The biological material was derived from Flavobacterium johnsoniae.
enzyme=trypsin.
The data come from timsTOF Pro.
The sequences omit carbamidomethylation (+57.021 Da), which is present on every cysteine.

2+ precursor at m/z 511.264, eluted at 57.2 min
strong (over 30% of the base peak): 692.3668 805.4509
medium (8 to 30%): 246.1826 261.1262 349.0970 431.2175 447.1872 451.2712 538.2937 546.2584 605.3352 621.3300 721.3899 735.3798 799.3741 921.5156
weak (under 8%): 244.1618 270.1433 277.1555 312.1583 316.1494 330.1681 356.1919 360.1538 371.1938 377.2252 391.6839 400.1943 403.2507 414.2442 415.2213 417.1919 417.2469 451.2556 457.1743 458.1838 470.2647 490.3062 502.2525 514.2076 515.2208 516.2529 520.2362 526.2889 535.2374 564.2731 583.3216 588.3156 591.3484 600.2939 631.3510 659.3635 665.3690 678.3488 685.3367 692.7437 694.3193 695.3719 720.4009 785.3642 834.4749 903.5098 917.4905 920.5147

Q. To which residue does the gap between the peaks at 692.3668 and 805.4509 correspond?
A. Gap 113.0841: leucine or isoleucine (L/I), residue mass 113.0841.

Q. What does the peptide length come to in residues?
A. Residue count: 9.

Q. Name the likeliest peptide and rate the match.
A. DTLSDIMVK
Est. probability: 99%
Not ruled out: -

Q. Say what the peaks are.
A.
246.1826,y2 +VK
377.2252,y3 +M
490.3062,y4 +I
605.3352,y5 +D
692.3668,y6 +S
805.4509,y7 +L
330.1681,b3 +DTL
588.3156,y5-NH3
312.1583,b3-H2O
514.2076,b5-H2O
316.1494,internal LSD
Another precursor seems to contribute: TSLEAYIPK [z=2] - b4 431.2175, b5 502.2525, y5 591.3484, y8 920.5147